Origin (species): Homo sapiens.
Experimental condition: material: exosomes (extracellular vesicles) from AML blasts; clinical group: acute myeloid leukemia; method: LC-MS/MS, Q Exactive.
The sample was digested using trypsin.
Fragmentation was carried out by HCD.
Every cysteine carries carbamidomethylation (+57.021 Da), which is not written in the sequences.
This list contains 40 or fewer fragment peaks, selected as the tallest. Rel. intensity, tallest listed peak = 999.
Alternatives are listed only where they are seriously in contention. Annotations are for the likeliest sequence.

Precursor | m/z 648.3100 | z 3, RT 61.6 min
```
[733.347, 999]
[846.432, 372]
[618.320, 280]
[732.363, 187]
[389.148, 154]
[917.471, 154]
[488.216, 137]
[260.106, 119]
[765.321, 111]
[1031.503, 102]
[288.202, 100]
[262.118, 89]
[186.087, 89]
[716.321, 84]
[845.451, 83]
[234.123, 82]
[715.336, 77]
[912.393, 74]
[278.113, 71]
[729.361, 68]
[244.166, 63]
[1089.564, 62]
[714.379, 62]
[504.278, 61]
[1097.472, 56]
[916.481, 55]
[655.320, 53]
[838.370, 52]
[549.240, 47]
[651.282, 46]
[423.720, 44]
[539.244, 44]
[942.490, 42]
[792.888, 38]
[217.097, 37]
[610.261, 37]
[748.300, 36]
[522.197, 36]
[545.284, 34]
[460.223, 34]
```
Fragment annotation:
186.087	NA internal
234.123	NF-CO internal
260.106	b2
262.118	NF internal
278.113	YN internal
288.202	y2
389.148	b3
423.720	y7++
460.223	a4
488.216	b4
504.278	y4
618.320	y5
651.282	b5
715.336	y6-H2O
716.321	y6-NH3
733.347	y6
748.300	b6-NH3
765.321	b6
846.432	y7
912.393	b7
917.471	y8
1031.503	y9
1097.472	b9
Best hit: MQEVYNFNAIN(deam)NSEIR
Conf.: 98%
Mods: deamidation on N11; Intensity explained: 77%; Backbone bonds with an ion: 12 of 15; Protein: Leukotriene A-4 hydrolase (LTA4H, P09960); Location: 521-536; Organism: Homo sapiens; Order not shown by the fragments: M1-Q2, S13-E14, I15-R16